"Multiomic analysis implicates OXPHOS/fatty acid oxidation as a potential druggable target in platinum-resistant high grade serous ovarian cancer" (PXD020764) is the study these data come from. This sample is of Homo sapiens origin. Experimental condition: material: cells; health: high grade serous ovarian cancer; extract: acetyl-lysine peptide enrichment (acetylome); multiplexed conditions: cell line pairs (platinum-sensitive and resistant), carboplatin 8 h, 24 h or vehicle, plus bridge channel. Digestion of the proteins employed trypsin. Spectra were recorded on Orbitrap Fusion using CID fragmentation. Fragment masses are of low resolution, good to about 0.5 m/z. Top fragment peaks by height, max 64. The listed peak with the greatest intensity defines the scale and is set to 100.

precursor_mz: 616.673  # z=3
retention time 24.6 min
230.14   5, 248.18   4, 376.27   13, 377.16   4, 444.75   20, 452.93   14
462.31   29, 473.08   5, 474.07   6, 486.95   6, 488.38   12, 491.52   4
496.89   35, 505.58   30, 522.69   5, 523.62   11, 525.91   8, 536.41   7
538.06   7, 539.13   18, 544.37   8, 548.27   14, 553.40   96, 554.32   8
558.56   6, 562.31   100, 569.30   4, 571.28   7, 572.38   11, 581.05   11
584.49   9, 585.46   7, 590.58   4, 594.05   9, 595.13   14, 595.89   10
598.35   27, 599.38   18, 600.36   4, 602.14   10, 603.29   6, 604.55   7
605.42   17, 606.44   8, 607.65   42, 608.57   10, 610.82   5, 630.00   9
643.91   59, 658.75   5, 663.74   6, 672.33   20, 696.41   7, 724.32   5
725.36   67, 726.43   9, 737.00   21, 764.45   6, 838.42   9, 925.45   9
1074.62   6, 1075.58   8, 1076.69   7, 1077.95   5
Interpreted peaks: 376.27: y1 | 562.31: y3 | 725.36: y4 | 838.42: y5 | 925.45: y6 | 548.27: y7++ | 605.42: y9++ | 696.41: b5 | 462.31: b7++ | 643.91: b10++ | 672.33: b11++ | 737.00: b12++ | 544.37: y3-H2O | 496.89: b8-H2O++ | 553.40: b9-H2O++ | 505.58: b8++ or y2 | 610.82: parent-H2O+++ | 726.43: y4 isotope
Top candidate: [TMT6plex]-HNGTGGK[Acetyl]SIYGEK[TMT6plex]
ID confidence: near certain
Formula: C75[13C]8H132N20[15N]2O25; Theoretical neutral mass: 1846.9943 Da; Share of listed intensity explained: 56%; Protein: Peptidyl-prolyl cis-trans isomerase A (PPIA, P62937)